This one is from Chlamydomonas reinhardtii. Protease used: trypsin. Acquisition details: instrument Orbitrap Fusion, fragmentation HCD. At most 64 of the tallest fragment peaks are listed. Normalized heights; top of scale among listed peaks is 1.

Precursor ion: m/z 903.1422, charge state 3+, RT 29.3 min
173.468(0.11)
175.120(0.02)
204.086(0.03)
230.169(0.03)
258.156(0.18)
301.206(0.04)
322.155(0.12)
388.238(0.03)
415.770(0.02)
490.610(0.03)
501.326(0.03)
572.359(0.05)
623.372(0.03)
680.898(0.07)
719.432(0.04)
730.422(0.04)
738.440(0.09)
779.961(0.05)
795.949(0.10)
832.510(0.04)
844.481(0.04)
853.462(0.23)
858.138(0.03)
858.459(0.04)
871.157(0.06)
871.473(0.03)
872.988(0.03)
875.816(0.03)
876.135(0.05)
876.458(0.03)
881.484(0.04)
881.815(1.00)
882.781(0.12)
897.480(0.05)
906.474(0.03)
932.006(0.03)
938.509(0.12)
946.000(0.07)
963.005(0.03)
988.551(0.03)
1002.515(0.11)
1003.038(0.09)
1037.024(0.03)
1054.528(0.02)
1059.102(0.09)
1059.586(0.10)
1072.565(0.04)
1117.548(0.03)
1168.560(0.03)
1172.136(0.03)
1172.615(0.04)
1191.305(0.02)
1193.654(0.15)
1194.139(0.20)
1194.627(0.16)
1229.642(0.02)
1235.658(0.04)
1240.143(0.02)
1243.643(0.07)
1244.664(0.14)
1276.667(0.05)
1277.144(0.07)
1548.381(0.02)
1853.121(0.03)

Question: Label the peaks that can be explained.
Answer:
- y1, 175.120
- y2, 322.155
- y9, 1002.515
- y10, 1117.548
- b1, 301.206
- b2, 388.238
- b3, 501.326
- b4, 572.359
- b5, 719.432
- b6, 832.510
- b11^2, 738.440
- b12^2, 795.949
- b13^2, 853.462
- b15^2, 946.000
- b17^2, 1059.102
- b20^2, 1193.654
- y2-64, 258.156
- y8-64, 881.484
- y9-64, 938.509
- y11-64, 1168.560
- prec-64^3, 881.815
- prec-17^3, 897.480
- whole tag, 230.169

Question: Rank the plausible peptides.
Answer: (+229.16)-ASLAFLGGGK(+229.16)DDDGQLLGPDM(+15.99)R
Probability correct: 99%
Competing matches: none close

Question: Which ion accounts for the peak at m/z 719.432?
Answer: m/z 719.432, ion b5, the first 5 residues (ASLAF), charge 1+.

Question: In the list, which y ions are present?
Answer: y1, y2, y9 and y10.